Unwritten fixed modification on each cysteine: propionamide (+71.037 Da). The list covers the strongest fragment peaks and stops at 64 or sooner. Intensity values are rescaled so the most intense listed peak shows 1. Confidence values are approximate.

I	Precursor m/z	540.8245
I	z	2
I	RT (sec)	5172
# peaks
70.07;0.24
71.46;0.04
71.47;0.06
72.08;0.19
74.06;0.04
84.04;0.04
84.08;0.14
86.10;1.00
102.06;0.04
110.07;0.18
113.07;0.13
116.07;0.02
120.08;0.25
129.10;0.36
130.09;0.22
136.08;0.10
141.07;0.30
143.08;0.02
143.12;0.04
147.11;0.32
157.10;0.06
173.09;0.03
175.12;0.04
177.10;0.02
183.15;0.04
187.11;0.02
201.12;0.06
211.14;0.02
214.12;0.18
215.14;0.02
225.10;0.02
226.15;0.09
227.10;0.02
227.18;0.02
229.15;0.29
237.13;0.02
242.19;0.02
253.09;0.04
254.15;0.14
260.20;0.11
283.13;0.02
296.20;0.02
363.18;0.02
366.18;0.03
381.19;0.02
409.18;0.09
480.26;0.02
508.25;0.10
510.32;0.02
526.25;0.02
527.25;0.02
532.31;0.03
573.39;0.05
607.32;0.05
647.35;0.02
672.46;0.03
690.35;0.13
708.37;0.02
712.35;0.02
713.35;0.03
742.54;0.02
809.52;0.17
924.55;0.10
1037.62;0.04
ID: (carb)-LDHVVTIIK, 90%
Protein: Protein arginine N-methyltransferase 1 (PRMT1, Q99873)
Neutral mass: 1079.634 Da
Order not shown by the fragments: none
Annotated peaks:
- immonium V, 72.08
- immonium T, 74.06
- immonium K-NH3, 84.08
- immonium L/I, 86.10
- immonium H, 110.07
- a1+, 129.10
- y1-NH3+, 130.09
- y1+, 147.11
- b1+, 157.10
- internal-VT, 201.12
- internal-TI, 215.14
- internal-DH-CO, 225.10
- internal-II, 227.18
- y4-NH3++, 229.15
- internal-HV, 237.13
- y2-H2O+, 242.19
- internal-DH, 253.09
- y2+, 260.20
- a3+, 381.19
- b3+, 409.18
- a4+, 480.26
- b4+, 508.25
- parent-NH3++, 532.31
- y5+, 573.39
- b5+, 607.32
- y6+, 672.46
- b6-H2O+, 690.35
- b6+, 708.37
- y7+, 809.52
- y8+, 924.55

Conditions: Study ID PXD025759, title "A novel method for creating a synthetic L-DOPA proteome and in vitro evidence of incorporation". The sample derives from Homo sapiens. Experimental condition: strain: SH-SY5Y; material: cell lysate tryptic digest (pooled, untreated cells); treatment: tyrosinase conversion; dose: tyrosinase:peptide 1:1. Proteins were cut into peptides with trypsin. The instrument in this experiment was Q Exactive.